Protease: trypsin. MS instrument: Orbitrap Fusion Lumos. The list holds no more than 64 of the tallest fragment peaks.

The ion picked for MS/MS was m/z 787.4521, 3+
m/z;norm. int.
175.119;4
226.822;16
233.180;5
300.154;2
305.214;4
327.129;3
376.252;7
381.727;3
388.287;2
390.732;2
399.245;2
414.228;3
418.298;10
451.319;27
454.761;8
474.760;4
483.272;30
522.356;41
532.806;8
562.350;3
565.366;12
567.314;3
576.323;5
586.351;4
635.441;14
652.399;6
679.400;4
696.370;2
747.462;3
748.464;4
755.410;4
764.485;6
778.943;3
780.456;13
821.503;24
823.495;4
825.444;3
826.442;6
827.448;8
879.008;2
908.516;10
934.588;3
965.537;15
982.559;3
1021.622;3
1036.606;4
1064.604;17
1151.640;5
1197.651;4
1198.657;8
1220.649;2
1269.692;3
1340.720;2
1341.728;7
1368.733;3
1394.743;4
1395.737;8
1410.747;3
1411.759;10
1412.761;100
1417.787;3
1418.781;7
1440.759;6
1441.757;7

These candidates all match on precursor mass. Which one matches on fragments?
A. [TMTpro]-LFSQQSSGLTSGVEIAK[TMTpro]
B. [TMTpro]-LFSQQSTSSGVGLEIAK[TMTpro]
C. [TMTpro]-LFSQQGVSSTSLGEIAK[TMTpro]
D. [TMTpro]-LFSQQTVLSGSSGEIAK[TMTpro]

C

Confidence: firm
Ion assignments:
300.154 int(LGE)
305.214 intact tag
418.298 b1
451.319 y1
522.356 y2
565.366 b2
635.441 y3
652.399 b3
747.462 y4-NH3
764.485 y4
780.456 b4
821.503 y5
908.516 b5
934.588 y6
965.537 b6
1021.622 y7
1036.606 a7
1064.604 b7
1151.640 b8
1220.649 b9-H2O